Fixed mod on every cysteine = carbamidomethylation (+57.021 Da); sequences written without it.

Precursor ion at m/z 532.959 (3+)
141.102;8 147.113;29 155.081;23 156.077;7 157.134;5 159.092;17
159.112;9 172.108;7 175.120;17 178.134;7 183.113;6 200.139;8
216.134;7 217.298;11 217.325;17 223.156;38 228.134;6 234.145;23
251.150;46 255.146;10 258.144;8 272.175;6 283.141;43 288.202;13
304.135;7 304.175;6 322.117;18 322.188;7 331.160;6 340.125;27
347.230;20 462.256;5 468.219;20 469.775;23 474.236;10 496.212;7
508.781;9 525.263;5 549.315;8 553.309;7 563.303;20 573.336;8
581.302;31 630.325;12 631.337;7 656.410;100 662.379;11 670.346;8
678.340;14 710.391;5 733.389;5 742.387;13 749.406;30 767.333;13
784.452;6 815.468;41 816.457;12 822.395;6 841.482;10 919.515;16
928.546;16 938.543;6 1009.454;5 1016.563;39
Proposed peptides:
- IKSDHPGISVTDLSK (prob. 99%)
Modified residues: none
Matched intensity: 36%
Cleavages seen: 11 of 14
Protein match: FACT complex subunit SSRP1 (SSRP1, A0A3Q1MNI4)
Fragment assignments:
y1+: 147.113
y2-H2O+: 216.134
y2+: 234.145
internal-GIS: 258.144
internal-SDH-H2O: 322.117
internal-KSD: 331.160
internal-SDH: 340.125
y3+: 347.230
y4+: 462.256
internal-KSDH: 468.219
y10++: 508.781
a5+: 553.309
y5+: 563.303
b5+: 581.302
y6+: 662.379
y13++: 678.340
y14-H2O++: 733.389
y14++: 742.387
y7+: 749.406
y9+: 919.515
y10+: 1016.563
Likely interfering peptide: HLALNLQEK, 2+, precursor 533.31. Ions: b2+ 251.150, b3+ 322.188, b5+ 549.315, y5+ 631.337, y8+ 928.546

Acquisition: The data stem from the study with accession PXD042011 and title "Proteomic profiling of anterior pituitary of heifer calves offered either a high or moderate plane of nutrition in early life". Taxon: Bos taurus. Sample details: material: anterior pituitary; time: 21 weeks of age. For digestion, trypsin was used. How were the spectra acquired? On Q Exactive HF, using HCD.